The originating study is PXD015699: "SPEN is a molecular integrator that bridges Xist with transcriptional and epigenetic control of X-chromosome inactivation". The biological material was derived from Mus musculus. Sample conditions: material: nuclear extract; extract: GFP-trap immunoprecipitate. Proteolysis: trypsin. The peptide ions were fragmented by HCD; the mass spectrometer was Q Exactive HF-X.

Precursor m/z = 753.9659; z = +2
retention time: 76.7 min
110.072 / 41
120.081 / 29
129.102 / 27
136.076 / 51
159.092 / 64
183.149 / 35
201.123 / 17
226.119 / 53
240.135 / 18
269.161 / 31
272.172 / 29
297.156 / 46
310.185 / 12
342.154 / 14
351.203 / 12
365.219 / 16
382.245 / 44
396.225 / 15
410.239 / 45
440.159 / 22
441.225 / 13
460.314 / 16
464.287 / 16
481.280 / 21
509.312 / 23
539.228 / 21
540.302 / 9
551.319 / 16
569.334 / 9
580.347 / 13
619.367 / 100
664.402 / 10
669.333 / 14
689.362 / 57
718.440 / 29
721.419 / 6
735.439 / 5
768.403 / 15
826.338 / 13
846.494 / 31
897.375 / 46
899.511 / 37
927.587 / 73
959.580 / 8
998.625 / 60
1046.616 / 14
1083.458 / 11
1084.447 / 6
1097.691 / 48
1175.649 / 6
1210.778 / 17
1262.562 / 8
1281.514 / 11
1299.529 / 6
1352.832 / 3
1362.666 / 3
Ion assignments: y4 at 460.314; y9 at 927.587; y10 +A at 998.625; y11 +V at 1097.691; y12 +L at 1210.778; b3 +GPA at 226.119; b4 +A at 297.156; b5 +L at 410.239; b6 +V at 509.312; b7 +A at 580.347; y1-H2O at 129.102; a4 at 269.161; a5 at 382.245; int. PAA at 240.135
Potential peptides:
1. GPAALVAPASVITIVK [90%]
Chemical formula: C70H123N17O19; Error: -0.6 ppm; Share of listed intensity explained: 36%; Bonds covered: 6 of 15; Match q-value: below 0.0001; From protein: Transcription factor MafF (Maff, O54791); Neutral mass: 1505.917 Da